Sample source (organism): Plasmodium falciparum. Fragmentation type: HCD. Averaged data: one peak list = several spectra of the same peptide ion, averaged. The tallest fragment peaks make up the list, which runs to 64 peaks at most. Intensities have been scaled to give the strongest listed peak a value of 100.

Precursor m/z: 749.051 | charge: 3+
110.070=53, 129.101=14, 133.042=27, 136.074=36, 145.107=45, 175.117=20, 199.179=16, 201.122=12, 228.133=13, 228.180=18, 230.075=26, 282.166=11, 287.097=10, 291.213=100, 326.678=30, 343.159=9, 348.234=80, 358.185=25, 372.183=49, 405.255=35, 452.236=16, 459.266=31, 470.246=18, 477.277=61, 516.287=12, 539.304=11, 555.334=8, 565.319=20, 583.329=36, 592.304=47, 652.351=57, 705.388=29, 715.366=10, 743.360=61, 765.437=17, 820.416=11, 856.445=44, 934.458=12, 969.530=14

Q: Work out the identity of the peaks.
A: 291.213 (y1); 348.234 (y2); 477.277 (y3); 592.304 (y4); 705.388 (y5); 820.416 (y6); 934.458 (y7); 282.166 (b1); 470.246 (b3); 583.329 (b4); 743.360 (b5); 372.183 (b5++); 856.445 (b6); 969.530 (b7); 459.266 (y3-H2O); 452.236 (b3-H2O); 565.319 (b4-H2O); 555.334 (a4); 715.366 (a5); 228.133 (int LN); 230.075 (int ND); 343.159 (int LND); 110.070 (imm H); 133.042 (imm C(cam)); 145.107 (cleaved tag)

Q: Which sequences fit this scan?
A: [+144.1021]-HSTIC[+57.0215]IILNDNDLDEGK[+144.1021]
Estimated confidence: very high

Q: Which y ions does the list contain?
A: y1, y2, y3, y4, y5, y6 and y7.

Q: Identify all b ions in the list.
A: b1, b3, b4, b5, b6 and b7.